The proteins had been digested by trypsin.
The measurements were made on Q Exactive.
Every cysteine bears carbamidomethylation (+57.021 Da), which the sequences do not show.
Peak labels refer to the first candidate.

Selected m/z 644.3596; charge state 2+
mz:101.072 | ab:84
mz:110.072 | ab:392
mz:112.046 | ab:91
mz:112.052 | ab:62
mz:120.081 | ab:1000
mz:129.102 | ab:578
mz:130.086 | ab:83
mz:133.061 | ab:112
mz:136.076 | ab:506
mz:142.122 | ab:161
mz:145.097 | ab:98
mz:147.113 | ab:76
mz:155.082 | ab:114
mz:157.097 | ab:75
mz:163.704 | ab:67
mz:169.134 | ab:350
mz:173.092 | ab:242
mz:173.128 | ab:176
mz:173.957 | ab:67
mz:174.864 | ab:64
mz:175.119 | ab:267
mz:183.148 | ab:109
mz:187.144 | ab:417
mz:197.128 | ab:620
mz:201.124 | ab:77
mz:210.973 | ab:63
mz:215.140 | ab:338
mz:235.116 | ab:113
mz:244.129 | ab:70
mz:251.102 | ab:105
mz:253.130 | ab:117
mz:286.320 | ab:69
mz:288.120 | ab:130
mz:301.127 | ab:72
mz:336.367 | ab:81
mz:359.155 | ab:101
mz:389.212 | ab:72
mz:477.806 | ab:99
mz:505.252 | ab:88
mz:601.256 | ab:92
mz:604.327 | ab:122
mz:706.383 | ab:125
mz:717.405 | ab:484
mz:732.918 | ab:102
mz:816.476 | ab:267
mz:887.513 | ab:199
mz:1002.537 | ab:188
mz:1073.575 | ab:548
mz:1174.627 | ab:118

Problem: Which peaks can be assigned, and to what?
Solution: [(197.13, "b2-H2O"), (1073.58, "y10"), (717.41, "y6"), (187.14, "a2"), (215.14, "b2"), (175.12, "y1"), (816.48, "y7"), (887.51, "y8"), (1002.54, "y9"), (288.12, "internal TAD"), (604.33, "y5"), (1174.63, "y11"), (359.16, "internal TADA"), (505.25, "y4")]

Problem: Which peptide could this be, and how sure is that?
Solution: ITADAVIVCIGR
Match probability: 99%

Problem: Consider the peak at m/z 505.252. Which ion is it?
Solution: The ion observed at m/z 505.252 is y4. It represents the last 4 residues (CIGR), charge 1+.

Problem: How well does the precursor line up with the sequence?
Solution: We calculate m/z 644.3581, so the error is +2.3 ppm.

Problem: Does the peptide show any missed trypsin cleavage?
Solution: It has none.

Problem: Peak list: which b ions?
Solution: b2.